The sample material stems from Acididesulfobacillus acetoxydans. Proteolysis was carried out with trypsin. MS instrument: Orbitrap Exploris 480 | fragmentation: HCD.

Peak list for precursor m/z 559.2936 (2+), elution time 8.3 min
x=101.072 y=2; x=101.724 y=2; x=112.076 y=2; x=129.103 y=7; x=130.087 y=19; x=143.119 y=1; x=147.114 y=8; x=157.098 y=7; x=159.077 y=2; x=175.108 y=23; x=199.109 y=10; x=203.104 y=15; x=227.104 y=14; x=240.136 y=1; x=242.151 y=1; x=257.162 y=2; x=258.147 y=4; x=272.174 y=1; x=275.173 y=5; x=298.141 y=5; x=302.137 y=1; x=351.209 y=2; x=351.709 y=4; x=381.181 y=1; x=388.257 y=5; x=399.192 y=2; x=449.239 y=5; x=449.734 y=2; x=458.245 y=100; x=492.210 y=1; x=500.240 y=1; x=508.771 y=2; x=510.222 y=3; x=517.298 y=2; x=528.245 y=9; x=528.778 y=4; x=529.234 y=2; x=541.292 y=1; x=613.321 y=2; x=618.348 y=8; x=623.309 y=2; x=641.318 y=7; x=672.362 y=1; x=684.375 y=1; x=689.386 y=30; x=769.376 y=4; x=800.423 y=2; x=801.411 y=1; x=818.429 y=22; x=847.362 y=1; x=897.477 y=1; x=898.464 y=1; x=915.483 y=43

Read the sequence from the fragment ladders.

Given a precursor m/z of 559.2936 and a charge of 2+, the neutral mass equals 1116.573 Da.

We read the y series from the C-terminus, starting from water plus a proton (19.018):
y1 147.114: +128.096 = K
y2 275.173: +128.059 = Q
y3 388.257: +113.084 = L/I
y4 517.298: +129.041 = E
y5 618.348: +101.050 = T
y6 689.386: +71.038 = A
y7 818.429: +129.043 = E
y8 915.483: +97.054 = P
Gap between the last y ion and the whole peptide (MH+): 202.10 = a gap (could be A + M, or C + V, or T + T, in either order)

Beginning at a proton (1.007), read the b ions from the N-terminus:
b2 203.104: +202.097 = a gap (could be A + M, or C + V, or T + T, in either order)
b ion 500.240: +297.136 = a gap (residues unknown)

These singly charged ions give only part of the sequence: {202.097}PEATELQK. L is written for L/I.

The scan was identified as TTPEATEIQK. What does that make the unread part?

TT weighs 202.095, for the gap of 202.097.
Peptide mass: 1116.566 Da (calculated).

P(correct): 0.99
Ions assigned: 101.072 immonium Q | 129.103 y1-H2O | 130.087 y1-NH3 | 147.114 y1 | 175.108 a2 | 199.109 int TP | 203.104 b2 | 227.104 int PE | 242.151 int IQ | 257.162 y2-H2O | 258.147 y2-NH3 | 275.173 y2 | 298.141 int PEA | 302.137 int EAT | 388.257 y3 | 399.192 int TPEA | 449.239 y8-H2O^2 | 449.734 y8-NH3^2 | 458.245 y8^2 | 500.240 b5 | 508.771 y9^2 | 517.298 y4 | 618.348 y5 | 641.318 int PEATEI | 672.362 y6-NH3 | 689.386 y6 | 800.423 y7-H2O | 801.411 y7-NH3 | 818.429 y7 | 897.477 y8-H2O | 898.464 y8-NH3 | 915.483 y8